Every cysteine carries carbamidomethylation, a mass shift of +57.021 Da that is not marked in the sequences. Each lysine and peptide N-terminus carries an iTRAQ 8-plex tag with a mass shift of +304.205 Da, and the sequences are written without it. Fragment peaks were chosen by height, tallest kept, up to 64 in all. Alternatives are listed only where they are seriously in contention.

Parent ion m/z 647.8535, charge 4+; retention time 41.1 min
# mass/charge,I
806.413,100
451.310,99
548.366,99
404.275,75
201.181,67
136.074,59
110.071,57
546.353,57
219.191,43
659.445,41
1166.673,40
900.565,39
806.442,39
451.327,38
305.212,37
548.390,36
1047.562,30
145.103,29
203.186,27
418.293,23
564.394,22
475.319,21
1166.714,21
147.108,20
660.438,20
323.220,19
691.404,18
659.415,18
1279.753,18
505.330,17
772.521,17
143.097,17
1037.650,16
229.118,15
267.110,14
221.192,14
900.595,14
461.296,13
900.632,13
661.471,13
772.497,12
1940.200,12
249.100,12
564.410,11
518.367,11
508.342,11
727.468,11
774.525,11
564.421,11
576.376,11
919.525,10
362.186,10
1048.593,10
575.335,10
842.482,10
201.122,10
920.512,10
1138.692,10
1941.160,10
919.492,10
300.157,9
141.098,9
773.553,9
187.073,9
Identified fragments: 451.310 -> y1 +K, 564.410 -> y2 +L, 727.468 -> y3 +Y, 842.482 -> y4 +D, 404.275 -> b1 +V, 505.330 -> b2 +T, 576.376 -> b3 +A, 691.404 -> b4 +D, 806.413 -> b5 +D, 919.492 -> b6 +L, 1047.562 -> b7 +Q, 548.366 -> a3, 300.157 -> int. EGI, 136.074 -> Y immonium, 305.212 -> whole tag
Putative peptide: VTADDLQVEGIEATDYLK (prob. 99%)
Formula: C100[13C]14H186N26[15N]2O39 | Calculated mass: 2587.3842 Da | Precursor error: +0.3 ppm | Cleavages seen: 11 of 17 | Source protein: Sucrose synthase (Ahy_B05g075716, A0A444Z1T8) | Protein's organism: Arachis hypogaea | Measured neutral mass: 2587.385 Da

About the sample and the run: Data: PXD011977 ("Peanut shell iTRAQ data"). The sample originates from Arachis hypogaea. Experimental condition: run type: fraction series; material: shell; extract: high-pH reversed-phase peptide fraction; itraq channels: mixed treatment conditions. Protein cleavage by trypsin. The peptides were measured on TripleTOF 5600.